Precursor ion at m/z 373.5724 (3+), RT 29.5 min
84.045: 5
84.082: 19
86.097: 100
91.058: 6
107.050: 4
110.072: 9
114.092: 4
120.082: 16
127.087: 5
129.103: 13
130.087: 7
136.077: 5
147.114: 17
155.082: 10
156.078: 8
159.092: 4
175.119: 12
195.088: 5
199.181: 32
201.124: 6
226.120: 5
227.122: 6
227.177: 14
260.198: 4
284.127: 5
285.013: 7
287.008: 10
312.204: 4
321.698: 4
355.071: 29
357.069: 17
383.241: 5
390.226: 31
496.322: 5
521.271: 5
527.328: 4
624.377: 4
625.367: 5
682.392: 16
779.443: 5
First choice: LLIH[Carbamidomethyl]LPLDK
P(correct): 0.45
Could also be: LLIHLPLD[Carbamidomethyl]K - 0.25
The site of the modification is ambiguous.
Precursor neutral mass: 1117.695 Da
Fragment annotation (first sequence): 147.114 [y1 +K], 779.443 [y6], 390.226 [y6++], 227.177 [b2 +LL], 129.103 [y1-H2O], 130.087 [y1-NH3], 199.181 [a2], 84.082 [Imm-K-NH3], 86.097 [Imm-L/I], 110.072 [Imm-H]

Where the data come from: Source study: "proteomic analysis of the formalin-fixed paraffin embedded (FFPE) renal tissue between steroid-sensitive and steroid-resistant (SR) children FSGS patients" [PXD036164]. The analysed material came from Homo sapiens. FFPE sections deparaffinized (xylene, ethanol series), lysed/reduced/alkylated at 99°C, trypsin digested, C18 desalted; EASY-nLC 1200 C18 75 min gradient on Q Exactive HF-X, DDA, HCD. The sample: material: kidney biopsy, formalin-fixed paraffin-embedded; clinical group: focal segmental glomerulosclerosis (children). The protease used was trypsin. Fragmentation was done with HCD.